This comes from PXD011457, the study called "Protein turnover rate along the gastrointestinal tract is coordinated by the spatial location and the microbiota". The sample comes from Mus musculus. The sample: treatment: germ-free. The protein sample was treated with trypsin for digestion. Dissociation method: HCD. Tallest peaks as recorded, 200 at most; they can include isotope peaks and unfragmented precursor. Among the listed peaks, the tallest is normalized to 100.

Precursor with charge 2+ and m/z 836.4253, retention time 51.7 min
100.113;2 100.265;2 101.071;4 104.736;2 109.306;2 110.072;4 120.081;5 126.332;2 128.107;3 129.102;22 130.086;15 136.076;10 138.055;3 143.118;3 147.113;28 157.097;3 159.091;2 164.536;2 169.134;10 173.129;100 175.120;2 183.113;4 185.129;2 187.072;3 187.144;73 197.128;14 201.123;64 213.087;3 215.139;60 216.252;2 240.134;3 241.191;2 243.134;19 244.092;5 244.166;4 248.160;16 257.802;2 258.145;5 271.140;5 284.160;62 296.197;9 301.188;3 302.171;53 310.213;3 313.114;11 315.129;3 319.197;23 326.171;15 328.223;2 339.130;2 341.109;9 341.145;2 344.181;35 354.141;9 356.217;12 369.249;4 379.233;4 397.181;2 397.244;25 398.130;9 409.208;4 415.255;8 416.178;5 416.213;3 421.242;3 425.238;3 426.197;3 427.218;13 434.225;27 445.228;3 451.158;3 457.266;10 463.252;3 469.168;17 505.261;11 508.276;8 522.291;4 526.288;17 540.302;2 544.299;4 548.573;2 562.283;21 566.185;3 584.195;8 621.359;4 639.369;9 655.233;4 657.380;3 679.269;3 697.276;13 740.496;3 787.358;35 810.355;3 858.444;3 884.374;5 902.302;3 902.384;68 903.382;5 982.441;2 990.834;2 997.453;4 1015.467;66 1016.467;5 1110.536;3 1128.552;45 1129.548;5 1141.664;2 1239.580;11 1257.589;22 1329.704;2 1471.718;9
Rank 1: TVTLELLDN(-17.03)GAGADATK (0.70); or anything else (0.30)
Measured neutral mass: 1670.836 Da
What each peak is: y1 at 147.11; y2 at 248.16; y3 at 319.20; y4 at 434.23; y5 at 505.26; y6 at 562.28; y9 at 787.36; y10 at 902.38; y11 at 1015.47; y12 at 1128.55; y13 at 1257.59; y15 at 1471.72; b2 at 201.12; b3 at 302.17; b4 at 415.26; b5 at 544.30; b6 at 657.38; y1-H2O at 129.10; y1-NH3 at 130.09; y3-H2O at 301.19; y4-H2O at 416.21; y10-H2O at 884.37; y11-H2O at 997.45; y12-H2O at 1110.54; y13-H2O at 1239.58; b2-H2O at 183.11; b3-H2O at 284.16; b4-H2O at 397.24; b5-H2O at 526.29; b6-H2O at 639.37; a2 at 173.13; int. AD at 187.07; int. TL-CO at 187.14; int. TL-H2O at 197.13; int. TL at 215.14; int. LE at 243.13; int. GAD at 244.09; int. AGAD at 315.13; int. TLE-H2O at 326.17; int. DN(-17.03)GA at 341.11; int. TLE at 344.18; int. LEL at 356.22; int. TLEL at 457.27; y10 M+1 at 903.38; y11 M+1 at 1016.47; y12 M+1 at 1129.55